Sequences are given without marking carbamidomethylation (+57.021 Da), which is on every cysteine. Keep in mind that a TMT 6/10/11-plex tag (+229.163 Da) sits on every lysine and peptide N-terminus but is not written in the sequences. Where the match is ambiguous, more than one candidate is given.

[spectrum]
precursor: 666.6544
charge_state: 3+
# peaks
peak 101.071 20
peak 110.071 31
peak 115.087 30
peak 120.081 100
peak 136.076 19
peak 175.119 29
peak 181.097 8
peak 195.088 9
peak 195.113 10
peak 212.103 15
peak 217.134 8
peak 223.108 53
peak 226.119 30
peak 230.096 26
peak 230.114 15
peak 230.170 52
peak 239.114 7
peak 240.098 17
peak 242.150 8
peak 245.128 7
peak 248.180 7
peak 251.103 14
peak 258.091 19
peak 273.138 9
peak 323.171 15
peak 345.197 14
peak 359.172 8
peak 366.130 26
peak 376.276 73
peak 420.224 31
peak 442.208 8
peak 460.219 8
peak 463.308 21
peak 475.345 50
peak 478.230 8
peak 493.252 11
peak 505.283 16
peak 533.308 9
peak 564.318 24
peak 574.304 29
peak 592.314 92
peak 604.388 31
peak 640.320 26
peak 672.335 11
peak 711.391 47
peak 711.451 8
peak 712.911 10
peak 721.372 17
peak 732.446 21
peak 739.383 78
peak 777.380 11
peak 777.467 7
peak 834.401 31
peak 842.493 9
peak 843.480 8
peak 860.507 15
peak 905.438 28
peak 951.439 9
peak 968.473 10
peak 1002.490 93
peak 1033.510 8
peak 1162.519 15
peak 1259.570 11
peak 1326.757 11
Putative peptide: STSSFPCPAGHFNGFR
Chance of being right: 0.99
Modifications: only the fixed ones
Chemical formula: C86[13C]4H129N24[15N]O25S
Calculated mass: 1996.9417 Da
Explained intensity: 56%
Protein match: Galectin-3-binding protein (LGALS3BP, Q08380)
Location: 555-570
Annotated peaks: 110.071 = immonium H, 120.081 = immonium F, 175.119 = y1, 195.088 = int(GH), 217.134 = int(FP-28), 226.119 = int(PAG), 230.096 = int(PC-28), 230.170 = cleaved tag, 245.128 = int(FP), 258.091 = int(PC), 493.252 = y4, 505.283 = b3, 564.318 = a4, 574.304 = b4-18, 592.314 = b4, 640.320 = y5, 711.391 = a5, 721.372 = b5-18, 739.383 = b5, 777.380 = y6, 834.401 = y7, 905.438 = y8, 1002.490 = y9, 1162.519 = y10, 1259.570 = y11

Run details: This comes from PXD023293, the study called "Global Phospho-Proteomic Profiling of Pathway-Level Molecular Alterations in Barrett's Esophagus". The sample comes from Homo sapiens. Conditions of this sample: material: esophageal biopsy; multiplexed: Barrett's esophagus, paired adjacent normal and non-Barrett's control biopsies. Digestion protease: trypsin. Data were collected on Q Exactive HF-X. Where isotope peaks gave a fragment's charge, it was converted to its singly charged m/z.